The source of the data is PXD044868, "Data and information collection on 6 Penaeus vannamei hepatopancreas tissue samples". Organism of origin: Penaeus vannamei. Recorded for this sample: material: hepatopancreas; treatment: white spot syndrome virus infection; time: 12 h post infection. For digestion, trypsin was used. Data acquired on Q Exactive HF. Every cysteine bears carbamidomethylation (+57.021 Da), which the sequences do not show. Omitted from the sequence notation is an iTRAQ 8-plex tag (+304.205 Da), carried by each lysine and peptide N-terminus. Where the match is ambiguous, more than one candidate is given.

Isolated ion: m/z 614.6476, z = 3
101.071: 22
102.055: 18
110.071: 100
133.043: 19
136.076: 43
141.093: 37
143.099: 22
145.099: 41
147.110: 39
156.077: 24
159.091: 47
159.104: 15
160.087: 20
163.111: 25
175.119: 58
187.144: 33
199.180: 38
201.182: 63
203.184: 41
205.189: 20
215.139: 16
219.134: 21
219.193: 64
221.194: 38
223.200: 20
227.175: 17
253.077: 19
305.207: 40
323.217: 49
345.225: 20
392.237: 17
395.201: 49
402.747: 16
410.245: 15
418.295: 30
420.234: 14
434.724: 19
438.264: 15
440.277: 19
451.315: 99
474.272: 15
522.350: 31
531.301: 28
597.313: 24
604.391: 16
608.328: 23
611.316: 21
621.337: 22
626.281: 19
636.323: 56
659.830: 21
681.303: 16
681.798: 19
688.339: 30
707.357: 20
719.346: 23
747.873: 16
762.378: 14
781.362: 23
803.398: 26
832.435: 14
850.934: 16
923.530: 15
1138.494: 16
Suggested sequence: RELTAADCFELGR
Conf.: 0.70
Neutral mass: 1840.921 Da
Peak identities:
ion	m/z
y1	175.12
b7 2+	531.30
y6	781.36
y5	621.34
b8 2+	611.32
y3	345.23
immonium C(cam)	133.04
immonium E	102.06
b4 2+	402.75
y4	474.27
b5 2+	438.26